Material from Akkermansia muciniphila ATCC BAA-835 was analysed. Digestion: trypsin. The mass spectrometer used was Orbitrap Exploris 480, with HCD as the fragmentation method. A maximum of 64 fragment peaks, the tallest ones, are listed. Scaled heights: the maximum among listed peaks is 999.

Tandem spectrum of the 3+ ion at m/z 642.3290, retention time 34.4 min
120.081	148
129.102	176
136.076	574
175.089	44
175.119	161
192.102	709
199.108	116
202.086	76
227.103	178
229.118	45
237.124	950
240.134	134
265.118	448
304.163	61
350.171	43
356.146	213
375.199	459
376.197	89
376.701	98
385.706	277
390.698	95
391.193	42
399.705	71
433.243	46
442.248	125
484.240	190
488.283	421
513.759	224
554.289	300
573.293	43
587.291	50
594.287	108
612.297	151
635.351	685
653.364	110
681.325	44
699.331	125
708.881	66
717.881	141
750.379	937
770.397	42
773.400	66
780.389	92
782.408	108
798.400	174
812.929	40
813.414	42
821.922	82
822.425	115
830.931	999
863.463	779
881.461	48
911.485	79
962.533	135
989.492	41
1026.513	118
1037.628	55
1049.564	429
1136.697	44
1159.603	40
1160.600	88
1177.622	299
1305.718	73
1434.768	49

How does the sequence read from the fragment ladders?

With a charge of 3+, the precursor at m/z 642.3290 amounts to 1923.965 Da as a neutral molecule.

For the y series, read from the C-terminus and start from water plus a proton (19.018):
y1 175.119: +156.101 = R
y2 304.163: +129.044 = E
y3 375.199: +71.036 = A
y4 488.283: +113.084 = L/I
y5 635.351: +147.068 = F
y6 750.379: +115.028 = D
y7 863.463: +113.084 = L/I
y8 962.533: +99.070 = V
y9 1049.564: +87.031 = S
y10 1177.622: +128.058 = Q
y11 1305.718: +128.096 = K
y12 1434.768: +129.050 = E
What remains between the final y ion and the whole peptide (MH+)? 490.20 = an unread stretch

So far the sequence reads [gap 490.20]EKQSVLDFLAER, with masses in place of the unread parts. Read L as L or I.

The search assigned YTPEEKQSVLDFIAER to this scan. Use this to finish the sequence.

490.20: YTPE, 490.206 by calculation
Its calculated mass is 1923.958 Da, and the precursor gives 1923.965.

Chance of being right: 99%
Interpreted peaks: 175.119 y1, 304.163 y2, 375.199 y3, 488.283 y4, 635.351 y5, 750.379 y6, 863.463 y7, 962.533 y8, 1049.564 y9, 1177.622 y10, 1305.718 y11, 653.364 y11^2, 1434.768 y12, 717.881 y12^2, 782.408 y13^2, 830.931 y14^2, 554.289 y14^3, 881.461 y15^2, 265.118 b2, 1159.603 y10-H2O, 1160.600 y10-NH3, 708.881 y12-H2O^2, 773.400 y13-H2O^2, 821.922 y14-H2O^2, 822.425 y14-NH3^2, 237.124 a2, 199.108 int. TP, 227.103 int. PE, 229.118 int. LD, 356.146 int. PEE, 484.240 int. PEEK, 612.297 int. PEEKQ, 699.331 int. PEEKQS, 120.081 imm(F), 136.076 imm(Y)